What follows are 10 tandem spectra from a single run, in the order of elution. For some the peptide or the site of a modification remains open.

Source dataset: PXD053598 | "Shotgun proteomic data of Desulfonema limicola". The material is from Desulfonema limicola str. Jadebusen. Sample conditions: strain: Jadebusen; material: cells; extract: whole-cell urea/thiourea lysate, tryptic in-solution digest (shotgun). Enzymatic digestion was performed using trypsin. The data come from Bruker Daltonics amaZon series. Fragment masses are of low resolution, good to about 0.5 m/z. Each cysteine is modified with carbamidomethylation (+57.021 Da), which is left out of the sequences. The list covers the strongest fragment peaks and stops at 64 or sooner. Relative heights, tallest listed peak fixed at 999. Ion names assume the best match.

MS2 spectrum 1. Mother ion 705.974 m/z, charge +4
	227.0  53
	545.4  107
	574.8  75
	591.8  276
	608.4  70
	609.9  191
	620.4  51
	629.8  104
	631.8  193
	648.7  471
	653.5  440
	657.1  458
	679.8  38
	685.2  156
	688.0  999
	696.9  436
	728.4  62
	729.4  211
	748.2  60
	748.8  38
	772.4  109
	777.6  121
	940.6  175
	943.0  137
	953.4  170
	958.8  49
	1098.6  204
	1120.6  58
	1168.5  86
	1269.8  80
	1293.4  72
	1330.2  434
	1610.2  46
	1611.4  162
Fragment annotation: nothing assigned
Best match: not identified

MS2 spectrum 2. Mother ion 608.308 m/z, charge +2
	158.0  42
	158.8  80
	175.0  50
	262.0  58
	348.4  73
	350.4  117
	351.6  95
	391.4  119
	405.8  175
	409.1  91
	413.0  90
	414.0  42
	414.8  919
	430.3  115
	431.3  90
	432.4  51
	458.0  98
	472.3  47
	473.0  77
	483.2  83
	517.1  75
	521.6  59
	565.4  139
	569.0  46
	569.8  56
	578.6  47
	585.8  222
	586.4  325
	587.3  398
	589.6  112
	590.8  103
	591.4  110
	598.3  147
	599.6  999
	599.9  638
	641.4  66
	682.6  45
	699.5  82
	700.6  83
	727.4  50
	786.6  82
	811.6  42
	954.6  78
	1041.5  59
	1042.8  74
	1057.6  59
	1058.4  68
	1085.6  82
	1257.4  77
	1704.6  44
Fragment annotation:
158.0,y1-NH3
175.0,y1
262.0,y2
350.4,y6^2+
405.8,y7-H2O^2+
414.8,y7^2+
430.3,y4
472.3,y8^2+
517.1,b5
586.4,y5
599.6,parent-H2O^2+
682.6,y6-NH3
699.5,y6
786.6,b7
811.6,y7-NH3
954.6,b9
1041.5,b10
1057.6,y9
Best match: TGNDELRPASR
Match probability: 95%

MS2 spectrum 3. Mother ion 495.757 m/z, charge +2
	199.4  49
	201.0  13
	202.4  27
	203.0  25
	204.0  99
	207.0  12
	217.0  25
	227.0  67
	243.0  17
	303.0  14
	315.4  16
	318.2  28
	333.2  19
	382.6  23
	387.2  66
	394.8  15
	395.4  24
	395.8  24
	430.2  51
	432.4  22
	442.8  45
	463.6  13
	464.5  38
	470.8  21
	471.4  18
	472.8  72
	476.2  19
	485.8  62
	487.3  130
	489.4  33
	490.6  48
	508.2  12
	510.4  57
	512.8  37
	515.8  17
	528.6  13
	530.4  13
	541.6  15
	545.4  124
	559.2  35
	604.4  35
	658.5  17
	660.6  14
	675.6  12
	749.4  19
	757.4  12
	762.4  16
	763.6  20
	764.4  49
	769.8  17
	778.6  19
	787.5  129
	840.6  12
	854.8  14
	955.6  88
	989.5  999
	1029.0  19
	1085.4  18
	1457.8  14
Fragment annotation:
203.0,b2
204.0,y2
318.2,b3
430.2,y8^2+
432.4,y4
545.4,y5
559.2,b5
787.5,b7
Best match: MADKIVEGK
Match probability: 95%

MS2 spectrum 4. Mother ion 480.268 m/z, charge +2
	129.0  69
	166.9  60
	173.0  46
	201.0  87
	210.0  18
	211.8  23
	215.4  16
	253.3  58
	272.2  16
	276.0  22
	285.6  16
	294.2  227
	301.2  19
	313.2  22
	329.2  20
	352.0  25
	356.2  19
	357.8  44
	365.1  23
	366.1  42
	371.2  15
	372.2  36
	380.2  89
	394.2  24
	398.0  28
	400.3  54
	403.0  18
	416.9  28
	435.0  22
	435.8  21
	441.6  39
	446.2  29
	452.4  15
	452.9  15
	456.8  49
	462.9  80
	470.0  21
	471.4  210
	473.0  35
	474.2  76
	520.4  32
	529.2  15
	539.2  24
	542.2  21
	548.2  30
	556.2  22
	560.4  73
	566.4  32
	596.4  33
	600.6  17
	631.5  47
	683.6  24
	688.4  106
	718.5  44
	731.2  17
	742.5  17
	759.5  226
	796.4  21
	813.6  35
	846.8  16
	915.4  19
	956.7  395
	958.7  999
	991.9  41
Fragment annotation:
272.2,b3
329.2,b4
380.2,y8^2+
400.3,b5
471.4,parent-H2O^2+
560.4,y5
631.5,y6
688.4,y7
759.5,y8
796.4,b9-NH3
813.6,b9
Best match: LSAGAENVAK
Match probability: 98%

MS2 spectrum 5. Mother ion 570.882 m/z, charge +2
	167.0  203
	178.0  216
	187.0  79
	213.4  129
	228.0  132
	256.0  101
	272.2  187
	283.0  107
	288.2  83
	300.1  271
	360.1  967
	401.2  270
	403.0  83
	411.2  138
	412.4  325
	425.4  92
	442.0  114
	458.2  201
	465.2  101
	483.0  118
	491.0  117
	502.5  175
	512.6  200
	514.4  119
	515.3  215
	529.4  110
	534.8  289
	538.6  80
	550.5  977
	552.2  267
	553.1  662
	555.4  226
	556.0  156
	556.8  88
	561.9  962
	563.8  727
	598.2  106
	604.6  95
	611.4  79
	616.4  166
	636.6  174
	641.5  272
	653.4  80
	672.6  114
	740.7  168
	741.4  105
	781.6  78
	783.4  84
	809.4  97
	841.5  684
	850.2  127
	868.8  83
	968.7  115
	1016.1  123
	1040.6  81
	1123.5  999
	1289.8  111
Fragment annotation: nothing assigned
Best match: unassigned

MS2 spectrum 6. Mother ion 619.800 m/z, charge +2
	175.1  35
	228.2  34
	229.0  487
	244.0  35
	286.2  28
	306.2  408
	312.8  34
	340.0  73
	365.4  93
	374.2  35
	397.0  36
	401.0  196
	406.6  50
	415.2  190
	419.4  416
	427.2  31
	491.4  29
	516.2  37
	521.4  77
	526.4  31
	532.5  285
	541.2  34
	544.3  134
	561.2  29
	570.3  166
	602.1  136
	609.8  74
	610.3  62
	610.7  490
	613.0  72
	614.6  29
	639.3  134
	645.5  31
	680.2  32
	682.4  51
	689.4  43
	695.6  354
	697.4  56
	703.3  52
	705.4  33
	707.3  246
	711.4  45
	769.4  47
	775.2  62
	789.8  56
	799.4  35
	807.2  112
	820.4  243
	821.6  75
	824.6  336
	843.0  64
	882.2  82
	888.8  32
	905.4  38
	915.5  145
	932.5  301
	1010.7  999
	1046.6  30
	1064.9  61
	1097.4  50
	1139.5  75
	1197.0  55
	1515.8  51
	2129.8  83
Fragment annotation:
175.1,y1
229.0,b2
286.2,b3
306.2,y2
415.2,b4
419.4,y3
516.2,a5
526.4,b5-H2O
532.5,y4
544.3,b5
570.3,y9^2+
610.7,parent-H2O^2+
689.4,b6-H2O
695.6,y5
707.3,b6
820.4,b7
821.6,b7 M+1
824.6,y6
915.5,b8-H2O
1010.7,y8
1046.6,b9-H2O
1139.5,y9
Best match: VEGEEYLIMR
Match probability: 99%

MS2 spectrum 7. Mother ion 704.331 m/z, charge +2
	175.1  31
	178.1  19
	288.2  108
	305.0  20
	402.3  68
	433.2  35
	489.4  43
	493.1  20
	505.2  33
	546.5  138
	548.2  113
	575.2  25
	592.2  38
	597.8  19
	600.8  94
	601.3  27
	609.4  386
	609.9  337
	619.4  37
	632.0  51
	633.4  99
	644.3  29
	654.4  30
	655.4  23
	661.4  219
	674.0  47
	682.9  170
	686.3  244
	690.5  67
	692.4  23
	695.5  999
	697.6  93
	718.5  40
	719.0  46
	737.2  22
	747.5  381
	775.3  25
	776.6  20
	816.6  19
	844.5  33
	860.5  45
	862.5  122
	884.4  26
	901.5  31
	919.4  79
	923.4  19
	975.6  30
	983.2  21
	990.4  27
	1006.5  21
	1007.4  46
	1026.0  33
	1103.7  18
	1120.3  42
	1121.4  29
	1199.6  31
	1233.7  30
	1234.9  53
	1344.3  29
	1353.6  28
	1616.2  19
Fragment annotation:
175.1,y1
288.2,y2
546.5,b5
548.2,y4
633.4,a6
644.3,b6-NH3
661.4,b6
695.5,parent-H2O^2+
747.5,y6
844.5,y7-H2O
860.5,b8
862.5,y7
1007.4,b9
1120.3,b10
1121.4,b10 M+1
1233.7,b11
Best match: TDNSKDAQM(ox)LIR
Match probability: 60%

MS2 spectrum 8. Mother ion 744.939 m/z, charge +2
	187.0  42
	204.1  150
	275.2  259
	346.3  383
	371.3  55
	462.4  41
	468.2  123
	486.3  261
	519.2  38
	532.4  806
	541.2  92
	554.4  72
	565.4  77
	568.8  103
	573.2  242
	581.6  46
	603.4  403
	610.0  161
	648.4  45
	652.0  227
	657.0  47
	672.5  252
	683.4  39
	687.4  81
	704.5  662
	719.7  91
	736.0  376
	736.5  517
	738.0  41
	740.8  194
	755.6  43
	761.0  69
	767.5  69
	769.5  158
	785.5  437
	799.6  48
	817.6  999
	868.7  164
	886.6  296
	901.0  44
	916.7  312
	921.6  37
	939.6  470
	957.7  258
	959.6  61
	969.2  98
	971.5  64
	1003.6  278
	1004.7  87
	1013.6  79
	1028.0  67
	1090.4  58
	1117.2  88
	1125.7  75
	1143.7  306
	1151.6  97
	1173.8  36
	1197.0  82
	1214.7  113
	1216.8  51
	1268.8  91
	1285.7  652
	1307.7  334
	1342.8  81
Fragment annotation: nothing assigned
Best match: unassigned

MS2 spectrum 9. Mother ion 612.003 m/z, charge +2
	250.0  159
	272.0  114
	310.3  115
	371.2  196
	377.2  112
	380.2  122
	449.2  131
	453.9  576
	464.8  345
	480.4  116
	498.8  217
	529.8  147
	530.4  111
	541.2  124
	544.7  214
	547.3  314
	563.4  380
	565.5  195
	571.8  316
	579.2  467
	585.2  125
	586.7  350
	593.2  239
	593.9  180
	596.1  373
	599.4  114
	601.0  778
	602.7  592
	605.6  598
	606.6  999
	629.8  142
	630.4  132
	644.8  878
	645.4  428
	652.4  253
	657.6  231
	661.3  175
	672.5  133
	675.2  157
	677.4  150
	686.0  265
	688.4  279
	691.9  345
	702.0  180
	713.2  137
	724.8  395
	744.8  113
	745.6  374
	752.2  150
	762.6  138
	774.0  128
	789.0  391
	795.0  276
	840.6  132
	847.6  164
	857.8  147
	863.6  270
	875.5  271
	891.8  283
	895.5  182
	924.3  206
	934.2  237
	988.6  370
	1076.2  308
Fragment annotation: nothing assigned
Best match: unidentified

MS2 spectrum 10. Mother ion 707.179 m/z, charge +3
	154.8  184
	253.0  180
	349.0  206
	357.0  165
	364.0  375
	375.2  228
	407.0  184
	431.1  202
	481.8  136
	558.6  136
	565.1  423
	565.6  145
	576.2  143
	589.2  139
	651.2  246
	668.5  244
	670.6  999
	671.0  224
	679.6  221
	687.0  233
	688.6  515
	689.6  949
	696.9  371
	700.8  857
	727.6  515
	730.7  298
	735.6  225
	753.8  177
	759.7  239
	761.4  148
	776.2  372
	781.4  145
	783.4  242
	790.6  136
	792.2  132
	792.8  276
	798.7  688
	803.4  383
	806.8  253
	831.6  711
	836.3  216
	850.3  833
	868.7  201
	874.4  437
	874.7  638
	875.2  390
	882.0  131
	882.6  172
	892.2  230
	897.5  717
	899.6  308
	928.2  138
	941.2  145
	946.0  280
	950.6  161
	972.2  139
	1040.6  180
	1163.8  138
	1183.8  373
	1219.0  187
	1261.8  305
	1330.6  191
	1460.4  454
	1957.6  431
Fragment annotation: nothing assigned
Best match: unknown